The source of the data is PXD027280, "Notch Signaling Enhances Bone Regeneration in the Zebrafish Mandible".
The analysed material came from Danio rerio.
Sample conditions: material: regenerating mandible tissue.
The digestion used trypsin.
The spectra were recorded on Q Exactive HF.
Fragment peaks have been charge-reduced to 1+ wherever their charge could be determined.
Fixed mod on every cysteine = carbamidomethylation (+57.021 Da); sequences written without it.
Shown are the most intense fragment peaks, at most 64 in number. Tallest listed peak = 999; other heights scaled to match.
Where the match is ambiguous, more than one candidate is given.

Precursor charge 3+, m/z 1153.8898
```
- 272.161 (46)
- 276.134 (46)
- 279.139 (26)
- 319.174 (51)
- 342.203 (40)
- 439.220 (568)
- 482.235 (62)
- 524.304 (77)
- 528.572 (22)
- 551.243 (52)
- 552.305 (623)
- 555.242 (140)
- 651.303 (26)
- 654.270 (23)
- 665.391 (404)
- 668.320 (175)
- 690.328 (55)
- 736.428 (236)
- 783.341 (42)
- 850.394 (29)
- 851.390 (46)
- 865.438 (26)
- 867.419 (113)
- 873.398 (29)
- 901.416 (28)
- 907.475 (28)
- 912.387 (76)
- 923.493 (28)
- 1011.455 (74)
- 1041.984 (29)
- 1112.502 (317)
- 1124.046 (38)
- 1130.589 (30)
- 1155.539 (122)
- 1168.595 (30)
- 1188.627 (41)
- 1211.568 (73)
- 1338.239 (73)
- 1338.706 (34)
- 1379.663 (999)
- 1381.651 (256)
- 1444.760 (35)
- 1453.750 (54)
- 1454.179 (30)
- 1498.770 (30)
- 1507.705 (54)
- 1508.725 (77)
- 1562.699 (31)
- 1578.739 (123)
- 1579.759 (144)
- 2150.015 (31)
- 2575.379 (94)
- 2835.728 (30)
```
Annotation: 319.174 [y3] | 482.235 [y4] | 668.320 [y5] | 783.341 [y6] | 912.387 [y7] | 1011.455 [y8] | 1112.502 [y9] | 1211.568 [y10] | 1379.663 [y12] | 690.328 [y12 2+] | 1507.705 [y13] | 1578.739 [y14] | 439.220 [b4] | 552.305 [b5] | 665.391 [b6] | 736.428 [b7] | 272.161 [internal-AVT] | 342.203 [internal-IDL] | 555.242 [internal-PDNLD]
Likeliest peptide: [Gln->pyro-Glu]-QVIDLLAEGYEPDNLDIAQPAVTVEDWYSGR (confidence 99%)
PTMs: cyclisation to pyroglutamate on the N-terminus
Formula: C155H231N37O53
Precursor mass error: -1.2 ppm
Bond coverage: 15 of 30
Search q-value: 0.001
From protein: F-box only protein 2 (fbxo2, B0BLX4)
Location: 61-91
Observed mass: 3458.648 Da
Stretches of unproven order: Q1-D4, E8-I17, P20-A21, S29-R31